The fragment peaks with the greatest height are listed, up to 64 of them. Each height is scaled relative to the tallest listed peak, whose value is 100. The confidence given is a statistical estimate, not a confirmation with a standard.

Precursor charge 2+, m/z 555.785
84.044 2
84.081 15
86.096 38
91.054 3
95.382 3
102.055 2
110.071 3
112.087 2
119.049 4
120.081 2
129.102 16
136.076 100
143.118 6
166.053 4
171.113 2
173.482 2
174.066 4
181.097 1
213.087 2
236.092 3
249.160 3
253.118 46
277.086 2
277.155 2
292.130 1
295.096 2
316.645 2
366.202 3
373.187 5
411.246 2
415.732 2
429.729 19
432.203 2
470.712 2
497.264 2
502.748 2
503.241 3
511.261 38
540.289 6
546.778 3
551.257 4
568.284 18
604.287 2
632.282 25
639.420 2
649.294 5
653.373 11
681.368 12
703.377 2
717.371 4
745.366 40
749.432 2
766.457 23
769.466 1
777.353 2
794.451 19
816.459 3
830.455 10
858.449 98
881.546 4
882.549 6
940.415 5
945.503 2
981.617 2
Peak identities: 84.044 = imm. E-H2O, 86.096 = imm. L/I, 102.055 = imm. E, 112.087 = imm. R-NH3, 136.076 = imm. Y, 249.160 = int. LY-CO, 253.118 = y2, 277.155 = int. LY, 316.645 = b5++, 366.202 = y3, 373.187 = b6++, 429.729 = b7++, 432.203 = b3, 502.748 = b8-NH3++, 503.241 = b4, 511.261 = b8++, 546.778 = precursor-H2O++, 568.284 = b5-CH4SO, 604.287 = a5, 632.282 = b5, 681.368 = b6-CH4SO, 717.371 = a6, 745.366 = b6, 794.451 = b7-CH4SO, 830.455 = a7, 858.449 = b7
Best candidate: RM[Oxidation]QAELLYA [0.99]
Modifications: oxidation on M2; Explained intensity: 76%; Bond coverage: 6 of 8; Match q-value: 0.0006

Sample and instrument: Sample from Homo sapiens. Conditions of this sample: run type: fraction series; strain: SK-N-MC expressing HLA-A*02:01; material: cells; health: Ewing sarcoma; treatment: interferon gamma; dose: 100 IU/mL; time: 24 h; extract: HLA class I peptides (bb7.2 immunoprecipitation); fraction: 1. These peptides were analyzed without prior protease digestion. Spectra from Orbitrap Fusion, fragmentation method HCD.